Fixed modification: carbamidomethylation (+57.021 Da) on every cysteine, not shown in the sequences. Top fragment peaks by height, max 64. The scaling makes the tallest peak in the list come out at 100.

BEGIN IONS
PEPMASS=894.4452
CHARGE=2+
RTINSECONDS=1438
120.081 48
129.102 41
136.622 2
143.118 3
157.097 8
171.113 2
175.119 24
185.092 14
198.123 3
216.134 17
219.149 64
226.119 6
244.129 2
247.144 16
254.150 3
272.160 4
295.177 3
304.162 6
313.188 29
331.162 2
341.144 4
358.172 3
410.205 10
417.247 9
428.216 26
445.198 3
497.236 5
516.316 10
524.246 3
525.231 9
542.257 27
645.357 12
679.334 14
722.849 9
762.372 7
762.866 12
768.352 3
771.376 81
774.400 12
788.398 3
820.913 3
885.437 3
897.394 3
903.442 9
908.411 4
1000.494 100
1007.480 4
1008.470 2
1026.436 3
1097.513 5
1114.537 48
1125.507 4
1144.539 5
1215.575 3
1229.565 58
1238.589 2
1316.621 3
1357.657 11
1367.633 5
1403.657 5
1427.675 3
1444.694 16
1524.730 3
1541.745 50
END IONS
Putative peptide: FVPSKDNPEEEVLER (confident, 99%)
PTMs: none; Calculated monoisotopic mass: 1786.8737 Da; Matched intensity: 85%; Order not fixed by the main ion series: none
Fragment annotation:
1000.494	y8
771.376	y13++
219.149	a2
1229.565	y10
1541.745	y13
120.081	imm. F
1114.537	y9
313.188	int PSK
542.257	int PSKDN
428.216	int PSKD
175.119	y1
216.134	int SK
1444.694	y12
247.144	b2
679.334	y11++
185.092	int PS
762.866	y13-NH3++
774.400	y6
645.357	y5
1357.657	y11
516.316	y4
722.849	y12++
417.247	y3
903.442	y7
157.097	int PS-CO
762.372	y13-H2O++
304.162	y2
1097.513	y9-NH3
341.144	int NPE
1524.730	y13-NH3
358.172	int KDN
820.913	y14++
788.398	b7
295.177	int PSK-H2O
1427.675	y12-NH3
198.123	int SK-H2O
331.162	int SKD
244.129	int KD

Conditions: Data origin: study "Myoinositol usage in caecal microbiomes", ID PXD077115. The sample was obtained from Gallus gallus. The proteins were cleaved with trypsin. Instrument: Q Exactive HF; fragmentation: HCD.